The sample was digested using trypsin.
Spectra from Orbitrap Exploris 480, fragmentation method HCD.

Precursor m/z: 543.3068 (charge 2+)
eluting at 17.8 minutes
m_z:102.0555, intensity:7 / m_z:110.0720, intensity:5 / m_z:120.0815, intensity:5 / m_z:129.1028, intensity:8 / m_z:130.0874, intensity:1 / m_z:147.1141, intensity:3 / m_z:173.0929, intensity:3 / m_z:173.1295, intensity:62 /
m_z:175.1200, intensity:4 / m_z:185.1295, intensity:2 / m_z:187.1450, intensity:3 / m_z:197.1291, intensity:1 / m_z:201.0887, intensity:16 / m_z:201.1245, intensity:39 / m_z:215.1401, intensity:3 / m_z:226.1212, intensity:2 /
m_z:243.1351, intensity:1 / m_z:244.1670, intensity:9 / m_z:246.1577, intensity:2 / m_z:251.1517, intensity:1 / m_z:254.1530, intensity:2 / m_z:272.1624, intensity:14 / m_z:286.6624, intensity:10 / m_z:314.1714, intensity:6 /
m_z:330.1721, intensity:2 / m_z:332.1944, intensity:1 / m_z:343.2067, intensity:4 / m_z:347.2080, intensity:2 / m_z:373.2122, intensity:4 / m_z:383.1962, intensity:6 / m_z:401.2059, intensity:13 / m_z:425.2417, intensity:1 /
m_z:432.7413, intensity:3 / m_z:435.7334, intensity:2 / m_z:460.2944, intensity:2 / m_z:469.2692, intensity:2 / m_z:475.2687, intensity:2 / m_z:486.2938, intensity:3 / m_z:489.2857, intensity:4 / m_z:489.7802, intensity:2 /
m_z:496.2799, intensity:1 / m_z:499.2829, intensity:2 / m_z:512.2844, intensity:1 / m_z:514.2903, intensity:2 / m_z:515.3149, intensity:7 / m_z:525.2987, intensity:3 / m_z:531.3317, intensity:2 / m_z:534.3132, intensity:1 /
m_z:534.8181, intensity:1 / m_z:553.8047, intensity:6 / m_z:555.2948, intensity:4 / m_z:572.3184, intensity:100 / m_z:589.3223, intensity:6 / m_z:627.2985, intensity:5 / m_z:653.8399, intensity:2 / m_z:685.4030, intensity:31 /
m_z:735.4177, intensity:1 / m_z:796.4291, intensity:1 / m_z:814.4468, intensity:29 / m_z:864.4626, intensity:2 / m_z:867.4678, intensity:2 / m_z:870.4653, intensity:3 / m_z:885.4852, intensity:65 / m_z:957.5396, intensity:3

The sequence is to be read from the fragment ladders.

Given a precursor m/z of 543.3068 and a charge of 2+, the neutral mass equals 1084.599 Da.

y series (read from the C-terminus; start 19.018, water plus a proton):
y1 175.1200: +156.1022 = R
y2 246.1577: +71.0377 = A
y3 347.2080: +101.0503 = T
y4 475.2687: +128.0607 = Q
y5 572.3184: +97.0497 = P
y6 685.4030: +113.0846 = L/I
y7 814.4468: +129.0438 = E
y8 885.4852: +71.0384 = A
The last y ion falls 200.12 short of MH+, which corresponds to possibly L/I + S, or T + V

For the b series, read from the N-terminus and start from a proton (1.007):
b2 201.1245: +200.1172 = possibly L/I + S, or T + V
b3 272.1624: +71.0379 = A
b4 401.2059: +129.0435 = E
b5 514.2903: +113.0844 = L/I

Reading, N- to C-terminus: [200.1172]AELPQTAR (unresolved stretches are given as masses). Read L as L or I.

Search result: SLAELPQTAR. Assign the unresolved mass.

- SL: calculated 200.116, observed 200.1172
The whole peptide comes to 1084.588 Da, against 1084.599 measured.

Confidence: 0.99
Peaks accounted for: 102.06 -> E immonium, 173.09 -> int(TA), 173.13 -> a2+, 175.12 -> y1+, 185.13 -> int(LA), 201.09 -> int(AE), 201.12 -> b2+, 215.14 -> int(EL-CO), 226.12 -> int(PQ), 243.14 -> int(EL), 244.17 -> a3+, 246.16 -> y2+, 254.15 -> b3-H2O+, 272.16 -> b3+, 286.66 -> y5++, 314.17 -> int(LAE), 343.21 -> y6++, 347.21 -> y3+, 373.21 -> a4+, 383.20 -> b4-H2O+, 401.21 -> b4+, 475.27 -> y4+, 486.29 -> a5+, 496.28 -> b5-H2O+, 514.29 -> b5+, 555.29 -> y5-NH3+, 572.32 -> y5+, 685.40 -> y6+, 796.43 -> y7-H2O+, 814.45 -> y7+, 867.47 -> y8-H2O+, 885.49 -> y8+